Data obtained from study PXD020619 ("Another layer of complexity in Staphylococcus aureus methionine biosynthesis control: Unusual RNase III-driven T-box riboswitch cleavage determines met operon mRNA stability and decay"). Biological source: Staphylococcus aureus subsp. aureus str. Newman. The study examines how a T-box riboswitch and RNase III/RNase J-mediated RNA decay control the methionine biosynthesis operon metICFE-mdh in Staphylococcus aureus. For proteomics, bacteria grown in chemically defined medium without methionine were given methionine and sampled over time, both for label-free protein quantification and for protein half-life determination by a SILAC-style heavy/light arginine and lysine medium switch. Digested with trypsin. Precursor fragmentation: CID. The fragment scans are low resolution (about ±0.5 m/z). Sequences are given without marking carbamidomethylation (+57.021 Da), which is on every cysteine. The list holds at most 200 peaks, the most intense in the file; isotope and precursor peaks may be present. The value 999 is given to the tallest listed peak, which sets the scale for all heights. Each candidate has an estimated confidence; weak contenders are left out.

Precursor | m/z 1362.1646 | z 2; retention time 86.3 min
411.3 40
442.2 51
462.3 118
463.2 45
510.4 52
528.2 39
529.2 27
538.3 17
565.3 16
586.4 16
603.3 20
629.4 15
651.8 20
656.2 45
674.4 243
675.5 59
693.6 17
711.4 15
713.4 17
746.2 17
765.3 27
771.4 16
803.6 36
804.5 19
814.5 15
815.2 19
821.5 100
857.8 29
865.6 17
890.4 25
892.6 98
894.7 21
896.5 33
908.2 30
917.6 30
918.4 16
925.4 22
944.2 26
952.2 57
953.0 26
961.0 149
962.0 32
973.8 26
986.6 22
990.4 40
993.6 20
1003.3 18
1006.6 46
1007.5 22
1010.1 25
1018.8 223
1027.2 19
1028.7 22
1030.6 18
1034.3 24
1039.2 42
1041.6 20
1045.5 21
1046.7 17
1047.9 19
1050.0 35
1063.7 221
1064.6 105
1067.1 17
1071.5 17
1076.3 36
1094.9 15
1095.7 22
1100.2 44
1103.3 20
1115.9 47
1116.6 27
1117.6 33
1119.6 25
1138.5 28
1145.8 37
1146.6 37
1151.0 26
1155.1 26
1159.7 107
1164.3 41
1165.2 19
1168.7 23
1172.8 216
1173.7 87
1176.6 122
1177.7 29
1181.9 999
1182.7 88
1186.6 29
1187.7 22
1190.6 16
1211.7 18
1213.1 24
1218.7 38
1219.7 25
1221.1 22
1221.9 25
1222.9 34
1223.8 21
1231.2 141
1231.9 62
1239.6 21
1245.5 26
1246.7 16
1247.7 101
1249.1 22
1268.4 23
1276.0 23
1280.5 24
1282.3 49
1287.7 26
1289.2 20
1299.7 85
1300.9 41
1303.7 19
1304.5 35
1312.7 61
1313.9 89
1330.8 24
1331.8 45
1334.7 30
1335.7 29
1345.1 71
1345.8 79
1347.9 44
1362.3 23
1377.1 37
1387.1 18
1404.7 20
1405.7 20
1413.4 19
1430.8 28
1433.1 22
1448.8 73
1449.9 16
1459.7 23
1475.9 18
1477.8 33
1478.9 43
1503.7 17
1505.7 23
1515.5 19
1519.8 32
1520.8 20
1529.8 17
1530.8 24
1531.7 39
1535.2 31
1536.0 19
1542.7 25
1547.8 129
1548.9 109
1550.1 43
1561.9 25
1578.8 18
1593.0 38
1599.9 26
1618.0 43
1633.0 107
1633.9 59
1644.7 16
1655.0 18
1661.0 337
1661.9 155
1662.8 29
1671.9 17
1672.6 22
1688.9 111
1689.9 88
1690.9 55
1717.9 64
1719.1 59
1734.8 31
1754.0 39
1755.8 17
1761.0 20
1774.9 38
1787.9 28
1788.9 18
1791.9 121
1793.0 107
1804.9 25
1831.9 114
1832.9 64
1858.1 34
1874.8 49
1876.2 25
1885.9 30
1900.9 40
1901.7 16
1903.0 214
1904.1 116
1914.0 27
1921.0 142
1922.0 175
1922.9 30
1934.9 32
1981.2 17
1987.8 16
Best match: VYVPNDDEGRTTTVIGNAFPDSEVK
Posterior probability: 99%
Explained intensity: 49%
Bond coverage: 14 of 24
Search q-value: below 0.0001
Source protein: DNA-directed RNA polymerase subunit beta (rpoB, A6QEJ4)
Residues: 349-373
Organism: Staphylococcus aureus
Measured neutral mass: 2722.315 Da
Residues the ladder does not order: V1-Y2, P4-D6, G9-T11, P20-D21, S22-K25
Matched peaks:
  462.3 y4
  674.4 y6 +PD
  821.5 y7 +F
  892.6 y8 +A
  1006.6 y9 +N
  1063.7 y10 +G
  1176.6 y11 +I
  1477.8 y14 +TTV
  1791.9 y17 +GRT
  1921.0 y18 +E
  961.0 y18^2
  1018.8 y19^2 +D
  1181.9 y22^2 +PND
  1231.2 y23^2 +V
  1448.8 b13
  1547.8 b14 +V
  1661.0 b15 +I
  1831.9 b17 +GN
  1903.0 b18 +A
  1045.5 y10-18
  1774.9 y17-17
  1172.8 y22-18^2
  1430.8 b13-18
  1530.8 b14-17
  1885.9 b18-17
  1117.6 a10
  463.2 y4 M+1
  675.5 y6 M+1
  1007.5 y9 M+1
  1046.7 y10-18 M+1
  1064.6 y10 M+1
  1177.7 y11 M+1
  1449.9 b13 M+1
  1548.9 b14 M+1
  1661.9 b15 M+1
  1793.0 y17 M+1
  1832.9 b17 M+1
  1904.1 b18 M+1
  1922.0 y18 M+1